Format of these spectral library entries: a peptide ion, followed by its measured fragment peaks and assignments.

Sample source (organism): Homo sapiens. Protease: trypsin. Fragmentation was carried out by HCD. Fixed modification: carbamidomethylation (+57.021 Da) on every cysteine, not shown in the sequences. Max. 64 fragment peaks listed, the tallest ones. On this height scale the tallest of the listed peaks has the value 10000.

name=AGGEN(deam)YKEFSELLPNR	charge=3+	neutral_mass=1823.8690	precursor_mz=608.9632
Ion m/z,intensity,Annotation
101.070,1065,a2
102.054,1506,immonium E
120.080,1210,immonium F
129.065,1521,b2
129.101,1815,
133.636,511,
146.500,534,
166.066,518,
175.118,1758,y1
182.823,518,
186.086,1029,b3
187.070,1249,GE internal
193.610,1937,y3^2
244.092,1158,GGE internal
246.154,512,
250.927,535,
272.972,636,
289.161,1053,y2
289.869,610,
315.131,578,b4
369.191,1096,y3-17
384.213,1289,
386.214,10000,y3
391.042,609,
465.479,554,
499.300,3564,y4
525.743,934,
526.231,1090,
526.773,810,
533.320,520,
536.242,592,
544.258,880,
557.285,876,
566.264,798,
566.619,522,
570.197,616,
572.890,508,
612.382,3259,y5
616.841,1174,y10^2
643.189,600,
698.374,1197,y11^2
741.430,1886,y6
744.759,792,
755.891,1444,y12^2
756.382,815,
767.424,844,
779.326,855,
813.803,558,
828.462,2600,y7
848.920,1161,y14^2
850.366,575,b8
869.276,648,
877.437,1703,y15^2
975.541,1301,y8
976.533,638,
1012.521,826,
1104.587,1666,y9
1209.554,571,
1213.487,2130,b11
1429.300,789,
1472.158,611,
1494.215,581,
1657.822,826,
1662.967,896,
END
P(correct): 0.99

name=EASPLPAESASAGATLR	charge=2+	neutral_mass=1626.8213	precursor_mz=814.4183
Ion m/z,intensity,Annotation
115.087,117,
116.071,286,
141.102,168,PA-28 internal
157.097,129,SP-28 internal
169.097,315,PA internal
173.092,137,a2
175.118,165,y1
183.076,137,b2-18
183.149,984,PL-28 internal
185.092,342,SP internal
201.087,264,b2
203.102,134,
211.144,569,PL internal
229.153,136,
242.112,116,
270.109,393,b3-18
270.180,137,
280.166,336,SPL-18 internal
284.122,140,
288.118,345,b3
298.138,496,PAE internal
298.175,428,SPL internal
321.155,121,
339.167,257,
340.187,234,
349.152,223,
355.070,140,
355.160,147,
356.181,402,
367.160,861,b4-18
379.234,122,PLPA internal
385.171,397,b4
389.250,183,y3
438.196,138,
452.250,338,
456.207,132,PAESA internal
470.260,541,a5
480.244,501,b5-18
498.256,635,b5
508.272,114,PLPAE internal
517.309,410,y5
556.789,306,y12-18^2
565.793,3799,y12^2
588.344,380,y6
622.335,242,y13^2
648.327,125,
666.342,128,b7
670.862,778,y14^2
675.376,778,y7
714.376,533,y15^2
746.415,519,y8
833.447,1343,y9
962.489,1204,y10
1033.523,704,y11
1112.564,151,y12-18
1130.579,10000,y12
1243.659,418,y13
1340.712,695,y14
1427.766,112,
END
P(correct): 0.99

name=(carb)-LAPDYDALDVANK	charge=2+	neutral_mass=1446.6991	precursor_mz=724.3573
Ion m/z,intensity,Annotation
129.102,10000,a1
130.086,840,y1-17
136.075,1092,immonium Y
141.102,1445,
147.113,1791,y1
157.097,9512,b1
159.091,684,
173.128,1467,
175.119,956,
185.092,3008,PD-28 internal
201.123,980,
213.087,9844,PD internal
214.154,1389,
226.118,1693,
228.134,1315,b2
244.092,936,
244.129,2098,y2-17
245.128,823,
251.103,916,
261.156,4216,y2
284.124,1230,APD internal
300.154,1238,DAL internal
332.193,3755,y3
350.134,743,YDA internal
371.227,674,
376.149,2028,PDY internal
394.123,1268,DYD internal
415.181,1100,DALD internal
416.262,1957,
431.261,3477,y4
446.214,685,
465.161,1123,DYDA internal
473.165,1021,
491.177,5610,PDYD internal
496.238,769,y9-17^2
514.253,1233,
530.301,1538,
532.239,781,
534.218,1279,
536.281,1049,
546.288,3169,y5
553.300,871,
562.213,3794,PDYDA internal
578.245,1528,
610.795,2378,y11^2
611.314,1566,
618.309,967,
647.303,1243,
659.371,2612,y6
675.299,1891,PDYDAL internal
730.409,2666,y7
790.325,4492,
845.438,3022,y8
875.374,753,
889.393,1390,
889.463,659,
942.496,2808,
960.428,841,
1008.501,3711,y9
1123.524,5073,y10
1220.573,3276,y11
1263.811,803,
1291.620,687,y12
1347.669,723,
END
P(correct): 0.99